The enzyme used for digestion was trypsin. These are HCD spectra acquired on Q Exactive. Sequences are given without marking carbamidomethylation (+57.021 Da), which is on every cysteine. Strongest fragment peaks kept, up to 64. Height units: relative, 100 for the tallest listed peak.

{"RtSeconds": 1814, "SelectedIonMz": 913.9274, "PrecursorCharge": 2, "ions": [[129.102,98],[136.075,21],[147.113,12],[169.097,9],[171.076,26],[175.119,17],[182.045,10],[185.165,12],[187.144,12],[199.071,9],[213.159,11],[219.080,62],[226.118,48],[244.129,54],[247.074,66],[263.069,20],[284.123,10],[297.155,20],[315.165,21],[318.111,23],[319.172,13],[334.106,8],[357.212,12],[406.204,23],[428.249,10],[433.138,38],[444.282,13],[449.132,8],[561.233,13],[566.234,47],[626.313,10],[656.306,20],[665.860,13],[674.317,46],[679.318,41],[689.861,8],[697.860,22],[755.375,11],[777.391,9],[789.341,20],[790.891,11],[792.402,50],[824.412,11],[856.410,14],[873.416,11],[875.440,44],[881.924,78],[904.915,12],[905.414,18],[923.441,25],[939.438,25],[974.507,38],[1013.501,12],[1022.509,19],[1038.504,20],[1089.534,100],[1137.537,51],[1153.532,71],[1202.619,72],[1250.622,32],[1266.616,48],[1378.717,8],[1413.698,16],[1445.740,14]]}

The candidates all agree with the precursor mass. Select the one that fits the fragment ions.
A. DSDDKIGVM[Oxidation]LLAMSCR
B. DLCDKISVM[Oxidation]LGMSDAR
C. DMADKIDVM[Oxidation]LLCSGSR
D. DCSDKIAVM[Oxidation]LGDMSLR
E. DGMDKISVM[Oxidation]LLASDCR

Choice C, DMADKIDVM[Oxidation]LLCSGSR.

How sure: near certain, 99%
Peak labels: 175.12 -> y1 | 319.17 -> y3 | 406.20 -> y4 | 566.23 -> y5 | 679.32 -> y6 | 792.40 -> y7 | 939.44 -> y8 | 1038.50 -> y9 | 1153.53 -> y10 | 1266.62 -> y11 | 697.86 -> y12++ | 755.38 -> y13++ | 790.89 -> y14++ | 856.41 -> y15++ | 247.07 -> b2 | 318.11 -> b3 | 433.14 -> b4 | 561.23 -> b5 | 674.32 -> b6 | 789.34 -> b7 | 875.44 -> y8-CH4SO | 974.51 -> y9-CH4SO | 1089.53 -> y10-CH4SO | 1202.62 -> y11-CH4SO | 665.86 -> y12-CH4SO++ | 1445.74 -> y13-CH4SO | 824.41 -> y15-CH4SO++ | 656.31 -> b6-H2O | 219.08 -> a2 | 881.92 -> precursor-CH4SO++ | 904.92 -> precursor-H2O++ | 905.41 -> precursor-NH3++ | 244.13 -> internal-DK | 315.17 -> internal-ADK | 357.21 -> internal-DKI | 428.25 -> internal-ADKI